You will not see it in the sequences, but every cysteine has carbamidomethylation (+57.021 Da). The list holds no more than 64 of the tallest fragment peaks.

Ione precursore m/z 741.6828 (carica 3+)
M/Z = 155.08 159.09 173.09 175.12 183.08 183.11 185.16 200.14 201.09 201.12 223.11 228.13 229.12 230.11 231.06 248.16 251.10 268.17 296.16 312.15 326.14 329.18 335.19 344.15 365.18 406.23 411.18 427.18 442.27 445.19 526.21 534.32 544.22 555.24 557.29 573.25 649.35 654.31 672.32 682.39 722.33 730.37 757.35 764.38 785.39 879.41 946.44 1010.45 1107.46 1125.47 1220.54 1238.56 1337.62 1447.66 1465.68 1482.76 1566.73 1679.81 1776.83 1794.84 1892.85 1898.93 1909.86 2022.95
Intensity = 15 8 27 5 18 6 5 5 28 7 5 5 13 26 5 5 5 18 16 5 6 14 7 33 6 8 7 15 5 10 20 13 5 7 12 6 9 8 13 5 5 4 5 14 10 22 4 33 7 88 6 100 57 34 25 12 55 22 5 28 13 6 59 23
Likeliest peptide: EAIDDLTQVIDMDDDKASTK [99%]
Modified residues: none; Calculated mass: 2222.0260 Da; Matched intensity: 79%; Cleavages seen: 17 of 19; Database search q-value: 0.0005; Observed mass: 2222.027 Da; Stretches of unproven order: E1-A2, T19-K20
Peak assignments:
- 159.09: y3-H2O++
- 173.09: a2+
- 183.08: b2-H2O+
- 200.14: internal-KA
- 201.09: b2+
- 201.12: internal-ID-CO
- 228.13: internal-QV
- 229.12: internal-ID
- 230.11: internal-TQ
- 231.06: internal-DD
- 248.16: y2+
- 296.16: b3-H2O+
- 329.18: internal-TQV
- 335.19: y3+
- 344.15: internal-IDD
- 406.23: y4+
- 411.18: b4-H2O+
- 445.19: internal-DDLT
- 526.21: b5-H2O+
- 534.32: y5+
- 544.22: b5+
- 649.35: y6+
- 764.38: y7+
- 879.41: y8+
- 946.44: y17-H2O++
- 1010.45: y9+
- 1107.46: y10-H2O+
- 1125.47: y10+
- 1220.54: y11-H2O+
- 1238.56: y11+
- 1337.62: y12+
- 1465.68: y13+
- 1566.73: y14+
- 1679.81: y15+
- 1776.83: y16-H2O+
- 1794.84: y16+
- 1892.85: y17-NH3+
- 1909.86: y17+
- 2022.95: y18+

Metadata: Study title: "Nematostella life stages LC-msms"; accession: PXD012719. The sample is from Nematostella vectensis. Proteins were digested with trypsin. What were the spectra measured on? Q Exactive. Fragments with a clear isotope pattern were recalculated as singly charged ions.